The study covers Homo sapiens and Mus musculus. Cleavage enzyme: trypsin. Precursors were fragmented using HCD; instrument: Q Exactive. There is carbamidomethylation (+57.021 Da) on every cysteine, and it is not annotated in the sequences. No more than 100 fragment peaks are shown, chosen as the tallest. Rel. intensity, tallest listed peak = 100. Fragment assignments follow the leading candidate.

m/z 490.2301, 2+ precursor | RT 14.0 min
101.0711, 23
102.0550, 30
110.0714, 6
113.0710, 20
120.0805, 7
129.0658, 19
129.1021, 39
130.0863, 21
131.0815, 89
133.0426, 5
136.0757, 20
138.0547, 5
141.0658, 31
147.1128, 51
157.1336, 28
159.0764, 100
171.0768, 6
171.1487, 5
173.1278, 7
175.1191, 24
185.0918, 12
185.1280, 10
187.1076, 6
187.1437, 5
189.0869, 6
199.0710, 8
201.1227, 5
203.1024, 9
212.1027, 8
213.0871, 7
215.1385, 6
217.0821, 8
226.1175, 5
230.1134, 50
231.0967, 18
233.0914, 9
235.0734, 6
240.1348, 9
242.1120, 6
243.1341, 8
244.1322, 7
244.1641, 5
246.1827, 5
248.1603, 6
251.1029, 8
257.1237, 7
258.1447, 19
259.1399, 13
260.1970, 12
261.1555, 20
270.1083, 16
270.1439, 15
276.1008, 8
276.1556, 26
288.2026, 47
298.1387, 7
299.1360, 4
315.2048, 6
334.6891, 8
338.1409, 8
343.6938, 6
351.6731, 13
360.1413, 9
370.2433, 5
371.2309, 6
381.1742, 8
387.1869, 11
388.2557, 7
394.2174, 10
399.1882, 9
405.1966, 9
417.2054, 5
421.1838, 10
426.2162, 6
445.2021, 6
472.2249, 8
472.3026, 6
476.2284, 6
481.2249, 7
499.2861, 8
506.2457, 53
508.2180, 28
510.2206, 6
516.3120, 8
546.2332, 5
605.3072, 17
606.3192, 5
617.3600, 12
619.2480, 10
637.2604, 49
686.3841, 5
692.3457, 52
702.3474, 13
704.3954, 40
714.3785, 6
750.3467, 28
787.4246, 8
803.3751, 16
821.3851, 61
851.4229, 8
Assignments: 147.11 y1, 276.16 y2, 405.20 y3, 506.25 y4, 692.35 y6, 821.39 y7, 159.08 b2, 129.10 y1-H2O, 130.09 y1-NH3, 258.14 y2-H2O, 387.19 y3-H2O, 803.38 y7-H2O, 141.07 b2-H2O, 270.11 b3-H2O, 131.08 a2, 481.22 precursor-H2O++, 360.14 int(TEE), 102.06 Imm-E
Best candidate: GTESVTEEK
Reliability: strong
Formula: C39H66N10O19
Precursor mass error: -5.0 ppm
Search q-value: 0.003
Observed mass: 978.446 Da